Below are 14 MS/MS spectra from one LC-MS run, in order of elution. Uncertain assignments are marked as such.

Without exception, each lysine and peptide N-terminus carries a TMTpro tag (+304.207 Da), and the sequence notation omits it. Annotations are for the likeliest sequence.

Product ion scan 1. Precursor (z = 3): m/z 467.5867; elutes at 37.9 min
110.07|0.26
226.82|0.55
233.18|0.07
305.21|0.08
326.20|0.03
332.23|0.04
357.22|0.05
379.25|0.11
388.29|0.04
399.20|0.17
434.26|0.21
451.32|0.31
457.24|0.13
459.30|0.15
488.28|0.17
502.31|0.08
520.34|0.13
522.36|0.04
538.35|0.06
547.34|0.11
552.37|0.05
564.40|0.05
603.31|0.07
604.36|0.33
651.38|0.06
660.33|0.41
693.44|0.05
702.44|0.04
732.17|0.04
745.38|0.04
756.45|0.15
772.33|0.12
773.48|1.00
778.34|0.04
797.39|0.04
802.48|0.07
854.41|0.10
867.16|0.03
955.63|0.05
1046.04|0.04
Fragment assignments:
- y4, 488.28
- y5 +N[Deamidated], 603.31
- y6 +G, 660.33
- y7 +H, 797.39
- y7 2+, 399.20
- y8 +G, 854.41
- b1 +E, 434.26
- b2 +I, 547.34
- b3 +G, 604.36
- b6 2+ +HGN[Deamidated], 457.24
- Imm-H, 110.07
- tag ion, 305.21
First choice: EIGHGN[Deamidated]LAER
Certainty: 0.99
Protein: Polyribonucleotide nucleotidyltransferase (pnp, Q6MMS2)
Measured neutral mass: 1399.738 Da

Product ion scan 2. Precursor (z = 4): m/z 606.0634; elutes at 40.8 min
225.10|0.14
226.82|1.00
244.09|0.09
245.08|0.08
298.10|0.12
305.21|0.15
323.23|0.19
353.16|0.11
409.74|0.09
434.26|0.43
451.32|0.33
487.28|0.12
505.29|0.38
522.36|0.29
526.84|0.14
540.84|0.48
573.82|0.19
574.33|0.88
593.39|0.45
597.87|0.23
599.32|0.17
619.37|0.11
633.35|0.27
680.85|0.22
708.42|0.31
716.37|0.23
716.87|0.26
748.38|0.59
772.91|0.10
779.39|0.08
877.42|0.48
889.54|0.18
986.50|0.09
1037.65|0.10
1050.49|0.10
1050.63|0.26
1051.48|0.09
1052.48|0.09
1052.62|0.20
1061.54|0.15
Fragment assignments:
- y1 +K, 451.32
- y2 +A, 522.36
- y3 +A, 593.39
- y4 +N[Deamidated], 708.42
- y6 2+ +HQ, 487.28
- y8 2+ +HS, 599.32
- y9 2+ +Y, 680.85
- y10 2+ +A, 716.37
- y11 2+ +L, 772.91
- b1 +E, 434.26
- b2 +A, 505.29
- b3 +Q, 633.35
- b4 +D, 748.38
- b5 +E, 877.42
- b7 +LA, 1061.54
- internal HS, 225.10
- internal QD, 244.09
- internal DE, 245.08
- internal SHQ, 353.16
- tag ion, 305.21
- y10 2+ 13C, 716.87
First choice: EAQDELAYHSHQN[Deamidated]AAK
Certainty: 0.98
Protein: Acetyl-CoA acyltransferase (Bd2070, Q6MLE2)
Measured neutral mass: 2420.224 Da

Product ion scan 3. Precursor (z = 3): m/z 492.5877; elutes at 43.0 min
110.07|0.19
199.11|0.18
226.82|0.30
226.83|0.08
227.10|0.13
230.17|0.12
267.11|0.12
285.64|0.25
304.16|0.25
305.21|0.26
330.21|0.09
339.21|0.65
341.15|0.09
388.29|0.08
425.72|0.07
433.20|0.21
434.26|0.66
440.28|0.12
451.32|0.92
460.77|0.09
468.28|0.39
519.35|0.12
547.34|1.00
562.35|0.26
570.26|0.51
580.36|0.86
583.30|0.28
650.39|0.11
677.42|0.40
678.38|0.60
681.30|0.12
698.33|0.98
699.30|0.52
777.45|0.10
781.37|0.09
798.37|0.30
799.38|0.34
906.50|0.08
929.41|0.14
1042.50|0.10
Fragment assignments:
- y2 +ER, 304.16
- y3 +E, 433.20
- y4 +H, 570.26
- y4 2+, 285.64
- y5 +Q[Deamidated], 699.30
- y6 +V, 798.37
- y7 +M, 929.41
- y8 +L, 1042.50
- b1 +E, 434.26
- b2 +L, 547.34
- b3 +M, 678.38
- b4 +V, 777.45
- b5 +Q[Deamidated], 906.50
- y5-H2O, 681.30
- y5-H2O 2+, 341.15
- a2, 519.35
- a3, 650.39
- internal Q[Deamidated]H, 267.11
- Imm-H, 110.07
- tag ion, 305.21
First choice: ELMVQ[Deamidated]HEER
Certainty: 0.99
Measured neutral mass: 1474.741 Da

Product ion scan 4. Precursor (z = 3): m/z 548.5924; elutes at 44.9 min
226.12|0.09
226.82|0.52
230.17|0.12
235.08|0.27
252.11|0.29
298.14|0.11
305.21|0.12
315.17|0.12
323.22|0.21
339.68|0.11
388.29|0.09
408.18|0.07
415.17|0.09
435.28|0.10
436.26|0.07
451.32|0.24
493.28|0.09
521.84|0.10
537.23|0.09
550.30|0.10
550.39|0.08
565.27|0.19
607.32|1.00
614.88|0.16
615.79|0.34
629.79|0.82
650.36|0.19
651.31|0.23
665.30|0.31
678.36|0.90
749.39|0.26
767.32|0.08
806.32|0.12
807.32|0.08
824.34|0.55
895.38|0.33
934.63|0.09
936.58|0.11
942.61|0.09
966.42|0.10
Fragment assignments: none
First choice: no confident match
Measured neutral mass: 1642.755 Da

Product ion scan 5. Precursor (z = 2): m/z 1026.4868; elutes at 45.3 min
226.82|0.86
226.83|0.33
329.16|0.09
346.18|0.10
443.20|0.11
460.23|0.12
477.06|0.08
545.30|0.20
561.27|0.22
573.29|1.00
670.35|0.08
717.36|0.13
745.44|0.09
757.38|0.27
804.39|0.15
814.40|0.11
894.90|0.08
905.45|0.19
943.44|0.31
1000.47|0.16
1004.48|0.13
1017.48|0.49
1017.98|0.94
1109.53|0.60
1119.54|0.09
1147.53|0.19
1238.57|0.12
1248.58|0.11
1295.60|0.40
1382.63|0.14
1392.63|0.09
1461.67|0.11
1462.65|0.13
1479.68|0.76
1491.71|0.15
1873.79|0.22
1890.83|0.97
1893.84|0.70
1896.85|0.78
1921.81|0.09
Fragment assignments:
- y3 +NGR, 346.18
- y4 +N, 460.23
- y5 +T, 561.27
- y7 +GV, 717.36
- y8 +S, 804.39
- y9 +T, 905.45
- y11 +GF, 1109.53
- y12 +E, 1238.57
- y13 +G, 1295.60
- y14 +S, 1382.63
- y15 +P, 1479.68
- b3 +N[Ammonia-loss]GN, 573.29
- b4 +P, 670.35
- b5 +S, 757.38
- b6 +G, 814.40
- b7 +E, 943.44
- b8 +G, 1000.47
- b9 +F, 1147.53
- b10 +T, 1248.58
- b12 +SG, 1392.63
- b13 +V, 1491.71
- y3-NH3, 329.16
- y4-NH3, 443.20
- y15-H2O, 1461.67
- y15-NH3, 1462.65
- a3, 545.30
- a9, 1119.54
- parent-H2O 2+, 1017.48
- parent-NH3 2+, 1017.98
First choice: N[Ammonia-loss]GNPSGEGFTSGVTNNGR
Certainty: 0.35
Alternatives: NGN[Ammonia-loss]PSGEGFTSGVTNNGR - 0.35
The site of the modification is ambiguous.
Measured neutral mass: 2050.959 Da

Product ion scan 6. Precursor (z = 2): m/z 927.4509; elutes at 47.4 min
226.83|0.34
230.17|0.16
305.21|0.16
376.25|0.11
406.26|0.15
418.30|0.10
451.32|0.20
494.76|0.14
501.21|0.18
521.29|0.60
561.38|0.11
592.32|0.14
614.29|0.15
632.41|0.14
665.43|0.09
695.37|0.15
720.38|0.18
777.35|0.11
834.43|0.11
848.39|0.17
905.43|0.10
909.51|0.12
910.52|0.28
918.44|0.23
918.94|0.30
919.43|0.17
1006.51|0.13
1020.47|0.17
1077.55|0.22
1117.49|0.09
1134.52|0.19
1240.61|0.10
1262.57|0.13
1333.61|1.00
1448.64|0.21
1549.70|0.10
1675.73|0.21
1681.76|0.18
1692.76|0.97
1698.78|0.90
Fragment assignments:
- y5, 501.21
- y6 +I, 614.29
- y7 +Y, 777.35
- y8 +A, 848.39
- y9 +A, 919.43
- y10 +T, 1020.47
- y11 +N, 1134.52
- y12 +Q, 1262.57
- y13 +A, 1333.61
- y14 +D, 1448.64
- b1 +T, 406.26
- b2 +D, 521.29
- b3 +A, 592.32
- b4 +Q, 720.38
- b5 +N, 834.43
- b7 +TA, 1006.51
- b8 +A, 1077.55
- b9 +Y, 1240.61
- y11-NH3, 1117.49
- parent-H2O 2+, 918.44
- parent-NH3 2+, 918.94
- tag ion, 305.21
First choice: TDAQNTAAYIGN[Ammonia-loss]GDR
Certainty: 0.65
Measured neutral mass: 1852.887 Da

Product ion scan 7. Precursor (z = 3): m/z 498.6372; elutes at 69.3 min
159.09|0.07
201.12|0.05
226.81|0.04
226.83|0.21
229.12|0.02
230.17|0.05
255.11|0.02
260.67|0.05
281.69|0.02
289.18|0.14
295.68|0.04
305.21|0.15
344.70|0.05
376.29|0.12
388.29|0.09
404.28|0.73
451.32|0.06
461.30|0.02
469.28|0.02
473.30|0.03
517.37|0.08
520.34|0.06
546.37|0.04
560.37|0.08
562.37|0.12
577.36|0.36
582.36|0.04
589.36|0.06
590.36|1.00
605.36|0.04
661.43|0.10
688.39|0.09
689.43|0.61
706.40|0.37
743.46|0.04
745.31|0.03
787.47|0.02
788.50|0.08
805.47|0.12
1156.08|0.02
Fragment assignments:
- y1 +K, 451.32
- y2 +S[Dehydrated], 520.34
- y2 2+, 260.67
- y3 +G, 577.36
- y3 2+, 289.18
- y4 +E, 706.40
- y5 +V, 805.47
- b1 +V, 404.28
- b2 +W, 590.36
- b3 +V, 689.43
- b4 +V, 788.50
- y4-H2O, 688.39
- y4-H2O 2+, 344.70
- y5-H2O, 787.47
- a1, 376.29
- a2, 562.37
- a3, 661.43
- internal VE-CO, 201.12
- internal VE, 229.12
- Imm-W, 159.09
- tag ion, 305.21
First choice: VWVVEGS[Dehydrated]K
Certainty: 0.90
Measured neutral mass: 1492.890 Da

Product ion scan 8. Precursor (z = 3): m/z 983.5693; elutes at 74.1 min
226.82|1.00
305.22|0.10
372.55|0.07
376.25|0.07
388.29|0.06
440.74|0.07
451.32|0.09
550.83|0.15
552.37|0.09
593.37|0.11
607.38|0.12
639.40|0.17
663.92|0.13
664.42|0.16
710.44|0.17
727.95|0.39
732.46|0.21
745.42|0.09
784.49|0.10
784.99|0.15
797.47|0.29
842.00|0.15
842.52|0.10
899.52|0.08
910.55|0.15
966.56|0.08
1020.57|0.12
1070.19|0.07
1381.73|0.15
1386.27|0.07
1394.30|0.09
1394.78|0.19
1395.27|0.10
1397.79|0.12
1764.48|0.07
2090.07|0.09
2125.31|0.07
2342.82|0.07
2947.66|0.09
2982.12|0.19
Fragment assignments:
- y1 +K, 451.32
- y2 +T, 552.37
- y3 +S, 639.40
- y4 +A, 710.44
- y5 +S, 797.47
- y6 +L, 910.55
- y11, 1381.73
- b1 +A, 376.25
- b4 2+ +YKE, 550.83
- b5 2+ +I, 607.38
- b6 2+ +L, 663.92
- b7 2+ +Q, 727.95
- b8 2+ +I, 784.49
- b9 2+ +N[Deamidated], 842.00
- tag ion, 305.22
- b6 2+ 13C, 664.42
- b8 2+ 13C, 784.99
First choice: AYKEILQIN[Deamidated]GGNQLSASTK
Certainty: 0.90
Protein: Uncharacterized protein (Bd2744, Q6MJM8)
Measured neutral mass: 2947.686 Da

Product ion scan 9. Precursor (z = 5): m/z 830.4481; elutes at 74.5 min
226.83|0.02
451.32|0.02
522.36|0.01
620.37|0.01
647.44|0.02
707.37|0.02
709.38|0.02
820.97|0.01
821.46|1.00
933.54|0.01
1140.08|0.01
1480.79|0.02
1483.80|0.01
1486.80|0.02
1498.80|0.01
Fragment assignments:
- y1 +K, 451.32
- y3 +PV, 647.44
- b14 2+, 1140.08
First choice: EQTPEKETEVQNEQPVVEEIVQAQEPVK at M+1
Certainty: 0.30
Alternatives: EQTPEKETEVQNEQPVVEEIVQ[Deamidated]AQEPVK - 0.10; EQTPEKETEVQNEQPVVEEIVQAQ[Deamidated]EPVK - 0.10; EQTPEKETEVQN[Deamidated]EQPVVEEIVQAQEPVK - 0.05
The 1 Da shift has two readings: isotope or deamidation.
Measured neutral mass: 4147.204 Da (M+1 peak)

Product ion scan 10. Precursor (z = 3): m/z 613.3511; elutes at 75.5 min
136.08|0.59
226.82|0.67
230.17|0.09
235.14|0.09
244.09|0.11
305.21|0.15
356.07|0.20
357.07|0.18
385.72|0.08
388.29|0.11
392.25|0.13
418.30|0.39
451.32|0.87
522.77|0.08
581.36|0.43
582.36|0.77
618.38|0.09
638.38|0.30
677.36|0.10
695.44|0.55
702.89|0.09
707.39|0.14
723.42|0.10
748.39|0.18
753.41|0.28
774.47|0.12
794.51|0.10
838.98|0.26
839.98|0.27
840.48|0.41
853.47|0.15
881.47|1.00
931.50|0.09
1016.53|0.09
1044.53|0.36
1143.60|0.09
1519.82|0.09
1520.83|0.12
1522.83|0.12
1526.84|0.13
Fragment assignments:
- y1 +K, 451.32
- y2 +M, 582.36
- y3 +I, 695.44
- y4 +V, 794.51
- b1 +L, 418.30
- b2 +Y, 581.36
- b3 +G, 638.38
- b4 +N[Deamidated], 753.41
- b5 +Q, 881.47
- b6 +Y, 1044.53
- b7 +V, 1143.60
- a5, 853.47
- a6, 1016.53
- internal N[Deamidated]Q, 244.09
- Imm-Y, 136.08
- tag ion, 305.21
First choice: LYGN[Deamidated]QYVIMK
Certainty: 0.98
Protein: PhoH-like ATPase (phoH, Q6MPT0)
Measured neutral mass: 1837.031 Da

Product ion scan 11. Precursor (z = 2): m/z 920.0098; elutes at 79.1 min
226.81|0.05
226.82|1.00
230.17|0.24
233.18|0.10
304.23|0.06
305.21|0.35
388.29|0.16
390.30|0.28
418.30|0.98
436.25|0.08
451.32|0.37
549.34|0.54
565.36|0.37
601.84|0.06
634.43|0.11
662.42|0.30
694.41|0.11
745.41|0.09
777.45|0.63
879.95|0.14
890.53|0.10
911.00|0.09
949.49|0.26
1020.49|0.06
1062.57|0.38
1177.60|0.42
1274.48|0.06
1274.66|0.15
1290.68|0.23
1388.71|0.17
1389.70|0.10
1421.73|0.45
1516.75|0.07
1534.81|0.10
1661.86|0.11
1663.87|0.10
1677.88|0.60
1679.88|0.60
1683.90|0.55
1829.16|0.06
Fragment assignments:
- y1 +K, 451.32
- y2 +N, 565.36
- y3 +E, 694.41
- y6 +D[Dehydrated]GT, 949.49
- y7 +L, 1062.57
- y8 +D, 1177.60
- y9 +I, 1290.68
- y10 +M, 1421.73
- b1 +I, 418.30
- b2 +M, 549.34
- b3 +I, 662.42
- b4 +D, 777.45
- b5 +L, 890.53
- b9, 1274.66
- b10 +N, 1388.71
- a1, 390.30
- a3, 634.43
- parent-H2O 2+, 911.00
- tag ion, 305.21
First choice: IMIDLD[Dehydrated]GTENK
Certainty: 0.85
Measured neutral mass: 1838.005 Da

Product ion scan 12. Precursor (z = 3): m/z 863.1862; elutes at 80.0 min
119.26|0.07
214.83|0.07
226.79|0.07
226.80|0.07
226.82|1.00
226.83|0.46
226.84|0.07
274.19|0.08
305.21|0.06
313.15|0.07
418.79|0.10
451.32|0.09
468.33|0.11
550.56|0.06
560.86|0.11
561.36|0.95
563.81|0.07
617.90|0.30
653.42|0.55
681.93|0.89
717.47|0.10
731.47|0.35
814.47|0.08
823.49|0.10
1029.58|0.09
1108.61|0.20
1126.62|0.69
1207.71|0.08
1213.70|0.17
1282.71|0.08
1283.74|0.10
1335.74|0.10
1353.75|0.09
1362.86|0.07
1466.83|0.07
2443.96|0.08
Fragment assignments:
- y2 +VR, 274.19
- y7, 814.47
- y10 +P[Oxidation]AQ, 1126.62
- y10 2+, 563.81
- y12 +GV, 1282.71
- y13 +A, 1353.75
- y14 +I, 1466.83
- b2 2+ +KV, 418.79
- b3 2+ +V, 468.33
- b5 2+ +AD, 561.36
- b6 2+ +I, 617.90
- b7 2+ +A, 653.42
- b8 +G, 1362.86
- b8 2+, 681.93
- b9 2+ +V, 731.47
- y10-H2O, 1108.61
- y13-H2O, 1335.74
- internal P[Oxidation]AQ, 313.15
- tag ion, 305.21
First choice: KVVADIAGVP[Oxidation]AQINIAEVR
Certainty: 0.65
Measured neutral mass: 2586.537 Da

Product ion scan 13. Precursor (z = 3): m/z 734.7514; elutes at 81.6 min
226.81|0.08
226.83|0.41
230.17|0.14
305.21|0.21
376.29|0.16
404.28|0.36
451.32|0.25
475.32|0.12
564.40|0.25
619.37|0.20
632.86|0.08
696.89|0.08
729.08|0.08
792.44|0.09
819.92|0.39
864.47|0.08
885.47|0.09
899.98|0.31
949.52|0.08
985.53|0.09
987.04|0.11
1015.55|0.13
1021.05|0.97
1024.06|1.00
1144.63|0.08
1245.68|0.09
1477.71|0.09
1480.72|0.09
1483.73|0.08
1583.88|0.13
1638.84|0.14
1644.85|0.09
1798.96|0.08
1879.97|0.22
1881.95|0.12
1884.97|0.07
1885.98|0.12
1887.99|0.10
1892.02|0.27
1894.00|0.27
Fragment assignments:
- y1 +K, 451.32
- y2 +I, 564.40
- y7, 1144.63
- y8 +T, 1245.68
- y12, 1583.88
- y12 2+, 792.44
- y14 2+ +GS, 864.47
- y15 +A, 1798.96
- y15 2+, 899.98
- b1 +V, 404.28
- b2 +A, 475.32
- b4 +GS, 619.37
- b14, 1638.84
- a1, 376.29
- parent-NH3 3+, 729.08
- tag ion, 305.21
First choice: VAGSPAGITALQMDIK with a sodium ion in place of a proton (+21.982 Da) (unlocalised)
Certainty: 0.40
Measured neutral mass: 2201.232 Da

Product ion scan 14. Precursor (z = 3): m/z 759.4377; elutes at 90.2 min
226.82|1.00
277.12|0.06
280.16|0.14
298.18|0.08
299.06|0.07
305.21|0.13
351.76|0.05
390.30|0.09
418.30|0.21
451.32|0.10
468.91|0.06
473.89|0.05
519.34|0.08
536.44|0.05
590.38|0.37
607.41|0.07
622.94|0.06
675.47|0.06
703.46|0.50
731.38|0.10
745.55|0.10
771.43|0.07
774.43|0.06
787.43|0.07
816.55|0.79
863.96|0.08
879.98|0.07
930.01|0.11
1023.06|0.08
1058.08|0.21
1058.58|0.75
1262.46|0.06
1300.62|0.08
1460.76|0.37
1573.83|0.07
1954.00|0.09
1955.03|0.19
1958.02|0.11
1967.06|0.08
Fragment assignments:
- y1 +K, 451.32
- y3 +GV, 607.41
- y10, 1460.76
- y11 +L, 1573.83
- y11 2+, 787.43
- y14 2+ +TAI, 930.01
- b1 +I, 418.30
- b2 +T, 519.34
- b3 +A, 590.38
- b4 +I, 703.46
- b5 +L, 816.55
- a1, 390.30
- a4, 675.47
- internal FE, 277.12
- internal PVT-H2O, 280.16
- internal PVT, 298.18
- tag ion, 305.21
First choice: ITAILPVTEFEEGVK with a sodium ion in place of a proton (+21.982 Da) (unlocalised)
Certainty: 0.90
Measured neutral mass: 2275.291 Da

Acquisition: Proteins were digested with trypsin. Measured on Orbitrap Fusion Lumos.